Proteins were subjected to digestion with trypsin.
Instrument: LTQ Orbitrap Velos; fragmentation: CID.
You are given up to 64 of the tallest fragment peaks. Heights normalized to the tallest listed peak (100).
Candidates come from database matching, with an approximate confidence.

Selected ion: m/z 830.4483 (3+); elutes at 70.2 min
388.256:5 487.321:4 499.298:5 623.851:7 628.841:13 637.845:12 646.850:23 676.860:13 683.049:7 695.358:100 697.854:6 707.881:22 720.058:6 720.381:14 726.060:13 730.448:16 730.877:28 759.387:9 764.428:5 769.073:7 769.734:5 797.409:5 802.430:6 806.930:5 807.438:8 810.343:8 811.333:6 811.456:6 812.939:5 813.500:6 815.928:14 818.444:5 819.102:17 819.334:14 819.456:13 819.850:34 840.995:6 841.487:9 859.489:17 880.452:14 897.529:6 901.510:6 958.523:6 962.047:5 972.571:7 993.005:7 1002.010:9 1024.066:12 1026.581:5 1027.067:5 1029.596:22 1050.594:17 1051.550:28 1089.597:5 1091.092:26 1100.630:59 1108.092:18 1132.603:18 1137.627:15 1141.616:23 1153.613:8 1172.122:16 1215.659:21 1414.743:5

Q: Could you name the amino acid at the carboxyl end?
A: Lysine, K.

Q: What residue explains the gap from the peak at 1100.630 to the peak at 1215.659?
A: Gap: 115.029 | Match: asparagine (N) with deamidation | Residue mass: 115.027

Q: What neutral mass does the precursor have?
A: Multiplying (m/z − 1.00728) by 3 gives a neutral mass of 2488.323 Da.

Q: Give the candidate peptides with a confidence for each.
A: ALEEPLRQISHN(deam)AGLEGSVVLQK (0.99)

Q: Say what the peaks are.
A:
y3 388.256
y4 487.321
b11-H2O²⁺ 628.841
b11²⁺ 637.845
y13²⁺ 676.860
b12²⁺ 695.358
y14²⁺ 720.381
y20³⁺ 726.060
y7 730.448
b13²⁺ 730.877
b14²⁺ 759.387
y21³⁺ 769.073
b15-H2O²⁺ 806.930
b15-H2O²⁺ iso1 807.438
b15²⁺ 815.928
y8-H2O 841.487
y8 859.489
b16²⁺ 880.452
y9 972.571
b19-H2O²⁺ 993.005
b19²⁺ 1002.010
y19²⁺ 1024.066
y10 1029.596
b9 1050.594
b20²⁺ 1051.550
y11 1100.630
b21²⁺ 1108.092
b10 1137.627
b22²⁺ 1172.122
y12 1215.659